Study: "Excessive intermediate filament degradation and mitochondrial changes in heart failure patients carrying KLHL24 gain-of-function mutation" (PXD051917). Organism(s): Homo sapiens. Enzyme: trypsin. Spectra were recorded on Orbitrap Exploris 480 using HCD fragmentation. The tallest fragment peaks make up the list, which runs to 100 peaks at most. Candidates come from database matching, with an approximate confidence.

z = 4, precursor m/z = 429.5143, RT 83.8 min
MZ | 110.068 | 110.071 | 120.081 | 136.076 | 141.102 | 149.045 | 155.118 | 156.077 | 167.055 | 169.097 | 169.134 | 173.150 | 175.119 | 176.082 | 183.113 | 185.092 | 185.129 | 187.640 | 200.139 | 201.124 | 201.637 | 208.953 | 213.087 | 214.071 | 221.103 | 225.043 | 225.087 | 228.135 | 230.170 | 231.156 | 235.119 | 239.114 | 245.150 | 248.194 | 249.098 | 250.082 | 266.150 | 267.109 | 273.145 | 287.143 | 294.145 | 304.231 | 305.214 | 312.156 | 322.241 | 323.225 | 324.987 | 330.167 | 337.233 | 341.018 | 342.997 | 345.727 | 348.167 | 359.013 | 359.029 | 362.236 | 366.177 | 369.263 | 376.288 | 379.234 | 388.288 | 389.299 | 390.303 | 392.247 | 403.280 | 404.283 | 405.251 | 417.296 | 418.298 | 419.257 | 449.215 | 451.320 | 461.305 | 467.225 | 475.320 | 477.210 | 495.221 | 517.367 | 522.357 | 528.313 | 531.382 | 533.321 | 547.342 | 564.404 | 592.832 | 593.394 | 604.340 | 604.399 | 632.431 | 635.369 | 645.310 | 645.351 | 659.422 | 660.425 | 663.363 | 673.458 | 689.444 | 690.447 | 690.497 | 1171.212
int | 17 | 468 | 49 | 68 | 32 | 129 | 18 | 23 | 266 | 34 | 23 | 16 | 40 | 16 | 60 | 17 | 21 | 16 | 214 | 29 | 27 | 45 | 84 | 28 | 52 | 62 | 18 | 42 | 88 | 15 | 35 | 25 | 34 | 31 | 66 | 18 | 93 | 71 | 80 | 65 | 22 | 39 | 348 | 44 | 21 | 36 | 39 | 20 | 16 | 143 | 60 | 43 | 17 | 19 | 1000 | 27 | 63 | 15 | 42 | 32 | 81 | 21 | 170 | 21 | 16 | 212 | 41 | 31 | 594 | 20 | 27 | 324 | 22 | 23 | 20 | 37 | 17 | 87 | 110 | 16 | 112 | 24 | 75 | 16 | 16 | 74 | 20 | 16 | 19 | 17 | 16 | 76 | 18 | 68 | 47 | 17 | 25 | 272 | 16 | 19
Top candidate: (tmtpro)-LLEVEHPAAK(tmtpro)
Certainty: 0.99
PTMs: a TMTpro tag on the N-terminus and a TMTpro tag on K10
Molecular formula: C66[13C]14H133N15[15N]4O21
Monoisotopic mass: 1714.0275 Da
Share of listed intensity explained: 37%
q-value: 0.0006
Assigned peaks: y1 451.320; y2 522.357; y3 593.394; y4 690.447; y4^2+ 345.727; y7^2+ 528.313; y8^2+ 592.832; b1 418.298; b2 531.382; b3 660.425; a1 390.303; a3 632.431; internal VEH-18 348.167; internal VEH 366.177; internal EVEH 495.221; Imm-H 110.071; intact tag 305.214